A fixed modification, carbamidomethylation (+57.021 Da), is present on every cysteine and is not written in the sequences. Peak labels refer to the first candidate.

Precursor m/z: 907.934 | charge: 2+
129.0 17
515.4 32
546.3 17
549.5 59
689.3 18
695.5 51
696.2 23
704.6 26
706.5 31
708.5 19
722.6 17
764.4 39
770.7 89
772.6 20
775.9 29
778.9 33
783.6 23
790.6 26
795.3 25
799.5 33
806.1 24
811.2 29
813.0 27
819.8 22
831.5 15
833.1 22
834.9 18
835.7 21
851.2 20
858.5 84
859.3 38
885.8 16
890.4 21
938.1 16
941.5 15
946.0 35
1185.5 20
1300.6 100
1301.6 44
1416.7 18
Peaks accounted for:
| m/z | ion |
|---|---|
| 858.5 | y7 |
| 1300.6 | y11 |
| 708.5 | y12++ |
| 772.6 | y13++ |
| 515.4 | b5 |
| 546.3 | y4-NH3 |
| 1185.5 | y10-H2O |
| 859.3 | y7 isotope |
| 1301.6 | y11 isotope |
Call: GDVKDPETDPVVQMER
Posterior probability: 90%
Could also be: none
Modifications: none
Elemental formula: C75H123N21O29S
Calculated monoisotopic mass: 1813.8516 Da
Backbone bonds with an ion: 4 of 15
Order not shown by the fragments: G1-V3, P6-D9, P10-R16

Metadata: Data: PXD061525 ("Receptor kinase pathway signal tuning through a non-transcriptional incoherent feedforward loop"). Biological source: Arabidopsis thaliana. The study asks how CLE45 peptide signalling through the receptor kinase BAM3 regulates its downstream effector MAKR5 in Arabidopsis vascular development. MAKR5-GFP was immunoprecipitated from wild-type or bam3-2 backgrounds after mock or CLE45 treatment in three experiments (roots, seedlings, VISUAL-assay cotyledons). Interactors and MAKR5 phosphorylation were analysed by LC-MS/MS. Recorded for this sample: treatment: CLE45 peptide; material: roots; dose: 20 nM; time: 3 h treatment; extract: anti-GFP immunoprecipitate, gel lane 15-250 kDa. The protease here was trypsin. MS instrument: Orbitrap Fusion. Fragment masses are of low resolution, good to about 0.5 m/z.